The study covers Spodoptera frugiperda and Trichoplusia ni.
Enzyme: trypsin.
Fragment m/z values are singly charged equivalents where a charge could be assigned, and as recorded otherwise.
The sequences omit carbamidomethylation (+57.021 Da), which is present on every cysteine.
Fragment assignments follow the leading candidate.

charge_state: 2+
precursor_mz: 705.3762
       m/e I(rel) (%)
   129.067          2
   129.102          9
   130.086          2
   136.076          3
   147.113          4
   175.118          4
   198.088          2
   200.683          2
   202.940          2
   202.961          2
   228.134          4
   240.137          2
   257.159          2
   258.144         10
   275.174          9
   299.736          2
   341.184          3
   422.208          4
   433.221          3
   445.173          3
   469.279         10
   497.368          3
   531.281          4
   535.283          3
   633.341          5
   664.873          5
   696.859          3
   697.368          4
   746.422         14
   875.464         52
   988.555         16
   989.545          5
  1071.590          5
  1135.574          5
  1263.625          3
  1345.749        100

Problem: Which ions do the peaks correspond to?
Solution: 129.102: y1-H2O; 130.086: y1-NH3; 147.113: y1; 257.159: y2-H2O; 258.144: y2-NH3; 275.174: y2; 422.208: y3; 433.221: b3; 535.283: y4; 633.341: b5; 696.859: precursor-NH3++; 746.422: b6; 875.464: b7; 988.555: b8; 1071.590: b9-CH4SO; 1135.574: b9; 1263.625: b10

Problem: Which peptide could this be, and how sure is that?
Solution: RFETVLELM[+15.9949]QK
Est. probability: 99%

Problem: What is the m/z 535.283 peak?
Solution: At m/z 535.283: y4, corresponding to the last 4 residues (LMQK), charge 1+.